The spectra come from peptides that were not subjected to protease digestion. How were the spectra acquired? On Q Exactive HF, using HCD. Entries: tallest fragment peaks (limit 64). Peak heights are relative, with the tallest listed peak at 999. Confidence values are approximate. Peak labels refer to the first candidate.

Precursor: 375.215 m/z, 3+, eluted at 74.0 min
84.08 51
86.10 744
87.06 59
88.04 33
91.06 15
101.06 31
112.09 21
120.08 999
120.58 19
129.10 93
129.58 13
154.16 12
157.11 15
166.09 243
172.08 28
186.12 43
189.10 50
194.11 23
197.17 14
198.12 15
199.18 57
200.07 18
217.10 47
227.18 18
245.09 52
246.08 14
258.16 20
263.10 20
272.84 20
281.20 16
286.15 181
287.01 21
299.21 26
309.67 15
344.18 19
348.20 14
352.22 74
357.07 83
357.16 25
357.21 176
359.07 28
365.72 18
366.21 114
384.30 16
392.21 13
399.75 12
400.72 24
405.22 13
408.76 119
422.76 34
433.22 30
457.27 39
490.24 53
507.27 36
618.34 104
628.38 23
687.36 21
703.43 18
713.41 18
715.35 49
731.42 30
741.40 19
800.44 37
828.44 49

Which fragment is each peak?
166.09 y1
286.15 b2
433.22 b3
490.24 b4
618.34 b5
309.67 b5^2
731.42 b6
366.21 b6^2
422.76 b7^2
263.10 y2-NH3
713.41 b6-H2O
357.21 b6-H2O^2
258.16 a2
405.22 a3
703.43 a6
186.12 int. GK
199.18 int. II-CO
227.18 int. II
299.21 int. GKI
84.08 imm. K-NH3
86.10 imm. L/I
87.06 imm. N
112.09 imm. R-NH3
120.08 imm. F

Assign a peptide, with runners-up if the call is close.
REFGKIINF
Reliability: very high

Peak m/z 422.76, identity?
Identity of m/z 422.76: b7^2 - the first 7 residues (REFGKII), charge 2+.

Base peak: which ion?
m/z 120.08 = imm. F; the immonium ion of phenylalanine.